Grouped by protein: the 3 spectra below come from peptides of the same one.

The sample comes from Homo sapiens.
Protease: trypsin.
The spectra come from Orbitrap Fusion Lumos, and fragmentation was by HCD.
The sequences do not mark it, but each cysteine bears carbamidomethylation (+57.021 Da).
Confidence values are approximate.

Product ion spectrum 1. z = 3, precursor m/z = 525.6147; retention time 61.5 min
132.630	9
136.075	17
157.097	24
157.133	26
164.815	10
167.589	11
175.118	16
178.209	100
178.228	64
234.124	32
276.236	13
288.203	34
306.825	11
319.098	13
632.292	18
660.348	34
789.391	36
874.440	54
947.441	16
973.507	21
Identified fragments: [(157.10, "b2+"), (175.12, "y1+"), (288.20, "y2+"), (632.29, "y5+"), (874.44, "y6+"), (973.51, "y7+")]
Candidate: GVAINFVK(gg)NDDIR
Confidence: firm

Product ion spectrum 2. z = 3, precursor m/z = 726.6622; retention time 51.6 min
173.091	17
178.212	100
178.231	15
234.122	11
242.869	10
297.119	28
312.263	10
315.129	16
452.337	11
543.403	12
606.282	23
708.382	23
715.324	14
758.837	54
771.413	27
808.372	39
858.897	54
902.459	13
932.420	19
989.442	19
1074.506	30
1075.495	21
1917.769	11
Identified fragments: [(173.09, "a2+"), (297.12, "b3-H2O+"), (315.13, "b3+"), (606.28, "y9++"), (715.32, "y11++"), (758.84, "y12++"), (771.41, "y5+"), (808.37, "y13++"), (858.90, "y14++"), (902.46, "y6+"), (932.42, "y15++"), (989.44, "y16++"), (1074.51, "y8+")]
Candidate: EANFTVSSMHGDMPQK(gg)ER
Confidence: firm

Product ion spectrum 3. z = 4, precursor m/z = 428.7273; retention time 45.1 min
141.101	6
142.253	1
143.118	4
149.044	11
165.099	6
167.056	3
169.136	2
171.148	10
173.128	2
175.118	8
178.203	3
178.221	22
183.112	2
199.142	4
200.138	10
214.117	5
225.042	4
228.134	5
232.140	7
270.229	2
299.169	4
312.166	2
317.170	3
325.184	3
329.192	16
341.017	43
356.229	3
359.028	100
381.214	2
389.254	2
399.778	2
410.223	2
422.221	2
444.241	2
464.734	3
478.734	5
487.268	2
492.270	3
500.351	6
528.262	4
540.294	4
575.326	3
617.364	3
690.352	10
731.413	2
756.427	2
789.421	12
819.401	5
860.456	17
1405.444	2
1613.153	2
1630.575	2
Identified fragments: [(165.10, "y3++"), (175.12, "y1+"), (232.14, "y2+"), (312.17, "y3-NH3+"), (329.19, "y3+"), (356.23, "b2+"), (478.73, "b7++"), (487.27, "y5+"), (528.26, "b8++"), (540.29, "y6-H2O+"), (756.43, "y8+"), (819.40, "b6+")]
Candidate: K(gg)LDYGQHVVAGTPGR
Confidence: firm

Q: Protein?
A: Eukaryotic initiation factor 4A-III (EIF4A3, P38919).

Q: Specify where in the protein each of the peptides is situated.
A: KLDYGQHVVAGTPGR (152-166), EANFTVSSMHGDMPQKER (299-316), GVAINFVKNDDIR (375-387).

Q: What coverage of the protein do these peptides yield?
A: The protein has 411 residues and they cover 46 of them (11%).